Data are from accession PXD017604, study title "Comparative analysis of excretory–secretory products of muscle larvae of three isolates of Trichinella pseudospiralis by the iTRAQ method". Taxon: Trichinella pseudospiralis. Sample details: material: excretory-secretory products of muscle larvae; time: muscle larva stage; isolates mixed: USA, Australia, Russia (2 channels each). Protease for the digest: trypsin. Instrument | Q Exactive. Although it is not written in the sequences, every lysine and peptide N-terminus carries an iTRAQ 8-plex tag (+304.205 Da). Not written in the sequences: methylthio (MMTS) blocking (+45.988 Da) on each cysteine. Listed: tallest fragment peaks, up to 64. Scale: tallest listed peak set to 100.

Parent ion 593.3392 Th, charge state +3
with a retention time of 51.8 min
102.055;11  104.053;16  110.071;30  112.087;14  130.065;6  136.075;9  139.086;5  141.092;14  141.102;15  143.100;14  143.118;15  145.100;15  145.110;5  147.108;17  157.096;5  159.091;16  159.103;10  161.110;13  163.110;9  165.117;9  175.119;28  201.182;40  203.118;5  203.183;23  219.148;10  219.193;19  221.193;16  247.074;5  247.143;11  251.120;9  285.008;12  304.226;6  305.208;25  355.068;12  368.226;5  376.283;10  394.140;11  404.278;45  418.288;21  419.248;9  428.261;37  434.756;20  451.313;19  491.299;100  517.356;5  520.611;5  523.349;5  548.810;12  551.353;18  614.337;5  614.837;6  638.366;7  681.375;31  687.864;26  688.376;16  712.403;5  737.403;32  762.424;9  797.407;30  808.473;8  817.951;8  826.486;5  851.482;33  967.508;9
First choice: VFMDIGIGGRPVGR - 99%
Mods: only the fixed ones
Elemental formula: C72[13C]7H132N23[15N]O20S
Theoretical neutral mass: 1776.9976 Da
Cleavages seen: 8 of 13
Neutral mass: 1776.996 Da
Matched peaks: 175.119 = y1; 428.261 = y4; 434.756 = y9++; 491.299 = y10++; 548.810 = y11++; 614.337 = y12++; 687.864 = y13++; 404.278 = b1; 551.353 = b2; 797.407 = b4; 967.508 = b6; 681.375 = y7-NH3; 851.482 = y9-NH3; 376.283 = a1; 523.349 = a2; 157.096 = int(VG); 247.074 = int(MD); 394.140 = int(FMD); 104.053 = M immonium; 112.087 = R-NH3 immonium; 305.208 = intact tag; 614.837 = y12++ isotope